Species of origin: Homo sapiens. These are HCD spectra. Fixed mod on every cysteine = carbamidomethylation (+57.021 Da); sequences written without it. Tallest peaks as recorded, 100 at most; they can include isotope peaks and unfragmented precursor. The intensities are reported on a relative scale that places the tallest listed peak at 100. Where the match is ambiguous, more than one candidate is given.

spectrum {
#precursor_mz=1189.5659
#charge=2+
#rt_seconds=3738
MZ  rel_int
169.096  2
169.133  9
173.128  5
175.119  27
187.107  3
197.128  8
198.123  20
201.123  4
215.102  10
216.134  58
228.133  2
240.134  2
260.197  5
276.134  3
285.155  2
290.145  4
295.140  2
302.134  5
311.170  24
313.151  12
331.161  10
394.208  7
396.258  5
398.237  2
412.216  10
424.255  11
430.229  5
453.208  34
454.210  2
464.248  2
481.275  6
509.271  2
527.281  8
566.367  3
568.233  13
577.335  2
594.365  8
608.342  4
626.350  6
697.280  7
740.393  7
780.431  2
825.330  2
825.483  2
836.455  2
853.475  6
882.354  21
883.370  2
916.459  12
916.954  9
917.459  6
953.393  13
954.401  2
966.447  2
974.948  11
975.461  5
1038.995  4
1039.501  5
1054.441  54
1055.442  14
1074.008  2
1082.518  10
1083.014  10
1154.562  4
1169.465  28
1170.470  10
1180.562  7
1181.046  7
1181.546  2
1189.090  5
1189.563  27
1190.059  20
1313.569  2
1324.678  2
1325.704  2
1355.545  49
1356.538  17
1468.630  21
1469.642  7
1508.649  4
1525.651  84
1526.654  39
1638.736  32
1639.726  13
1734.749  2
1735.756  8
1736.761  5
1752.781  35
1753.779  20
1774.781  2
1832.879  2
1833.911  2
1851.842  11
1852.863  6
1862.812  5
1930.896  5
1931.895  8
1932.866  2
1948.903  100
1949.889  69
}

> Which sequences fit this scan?
VDSKPVNLGLWDTAGQEDYDR
Confidence: very high, 99%

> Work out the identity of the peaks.
175.119 -> y1 +R | 290.145 -> y2 +D | 453.208 -> y3 +Y | 568.233 -> y4 +D | 697.280 -> y5 +E | 825.330 -> y6 +Q | 882.354 -> y7 +G | 953.393 -> y8 +A | 1054.441 -> y9 +T | 1169.465 -> y10 +D | 1355.545 -> y11 +W | 1468.630 -> y12 +L | 1525.651 -> y13 +G | 1638.736 -> y14 +L | 1752.781 -> y15 +N | 1851.842 -> y16 +V | 1948.903 -> y17 +P | 974.948 -> y17^2 | 1038.995 -> y18^2 +K | 1082.518 -> y19^2 +S | 215.102 -> b2 +VD | 302.134 -> b3 +S | 430.229 -> b4 +K | 527.281 -> b5 +P | 626.350 -> b6 +V | 740.393 -> b7 +N | 853.475 -> b8 +L | 1324.678 -> b12 | 1735.756 -> y15-NH3 | 1930.896 -> y17-H2O | 966.447 -> y17-NH3^2 | 1074.008 -> y19-NH3^2 | 412.216 -> b4-H2O | 509.271 -> b5-H2O | 608.342 -> b6-H2O | 836.455 -> b8-NH3 | 187.107 -> a2 | 825.483 -> a8 | 1180.562 -> precursor-H2O^2 | 1181.046 -> precursor-NH3^2 | 1189.563 -> precursor^2 | 169.133 -> internal PV-CO | 197.128 -> internal PV | 198.123 -> internal SK-H2O | 216.134 -> internal SK | 228.133 -> internal NL | 285.155 -> internal NLG | 311.170 -> internal PVN | 313.151 -> internal DSK-H2O | 331.161 -> internal DSK | 398.237 -> internal NLGL | 424.255 -> internal PVNL | 481.275 -> internal PVNLG | 454.210 -> y3 13C | 954.401 -> y8 13C | 1039.501 -> y18^2 13C | 1055.442 -> y9 13C | 1083.014 -> y19^2 13C | 1170.470 -> y10 13C | 1181.546 -> precursor-NH3^2 13C | 1190.059 -> precursor^2 13C | 1356.538 -> y11 13C | 1469.642 -> y12 13C | 1526.654 -> y13 13C | 1639.726 -> y14 13C | 1736.761 -> y15-NH3 13C | 1753.779 -> y15 13C | 1931.895 -> y17-H2O 13C

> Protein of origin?
Ras-related C3 botulinum toxin substrate 2 (RAC2, P15153), residues 46 to 66.

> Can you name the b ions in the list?
b2, b3, b4, b5, b6, b7, b8 and b12.

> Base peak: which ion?
The peak at m/z 1948.903 is assigned to y17, which represents the last 17 residues (PVNLGLWDTAGQEDYDR), charge 1+.